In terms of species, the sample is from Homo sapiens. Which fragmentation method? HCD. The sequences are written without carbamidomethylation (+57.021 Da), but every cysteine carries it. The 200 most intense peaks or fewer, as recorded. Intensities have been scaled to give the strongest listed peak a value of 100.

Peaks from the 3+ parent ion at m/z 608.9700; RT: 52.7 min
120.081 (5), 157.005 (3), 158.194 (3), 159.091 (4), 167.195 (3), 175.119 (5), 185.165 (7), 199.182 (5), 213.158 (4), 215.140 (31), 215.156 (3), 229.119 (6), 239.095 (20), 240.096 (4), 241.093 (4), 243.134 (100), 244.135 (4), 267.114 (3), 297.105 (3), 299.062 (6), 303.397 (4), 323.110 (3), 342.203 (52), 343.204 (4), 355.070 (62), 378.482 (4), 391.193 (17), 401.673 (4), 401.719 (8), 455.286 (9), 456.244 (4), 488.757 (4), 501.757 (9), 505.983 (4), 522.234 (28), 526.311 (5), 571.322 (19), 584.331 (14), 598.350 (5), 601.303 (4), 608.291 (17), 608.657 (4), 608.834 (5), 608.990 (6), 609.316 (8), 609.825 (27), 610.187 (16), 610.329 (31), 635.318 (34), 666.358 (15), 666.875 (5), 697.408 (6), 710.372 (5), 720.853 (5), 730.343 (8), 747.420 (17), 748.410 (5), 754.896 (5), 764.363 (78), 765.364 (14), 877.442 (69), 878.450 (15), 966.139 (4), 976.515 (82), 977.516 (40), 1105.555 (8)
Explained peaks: 175.12 y1, 391.19 y3, 522.23 y4, 635.32 y5, 764.36 y6, 877.44 y7, 976.52 y8, 488.76 y8++, 1105.56 y9, 185.17 int. VI-CO, 213.16 int. VI, 215.14 int. IE-CO, 229.12 int. EV, 243.13 int. IE, 342.20 int. IEV, 455.29 int. IEVI, 244.14 int. IE isotope, 343.20 int. IEV isotope, 765.36 y6 isotope, 878.45 y7 isotope, 977.52 y8 isotope
First choice: EQ[Deamidated]YGKIEVIEIMTDR
Confidence in the match: favoured, 80%
Also possible: EQYGKIEVIEIMTDR selected as M+1 (outside chance, 10%)
The 1 Da shift has two readings: isotope or deamidation.
Measured neutral mass: 1823.888 Da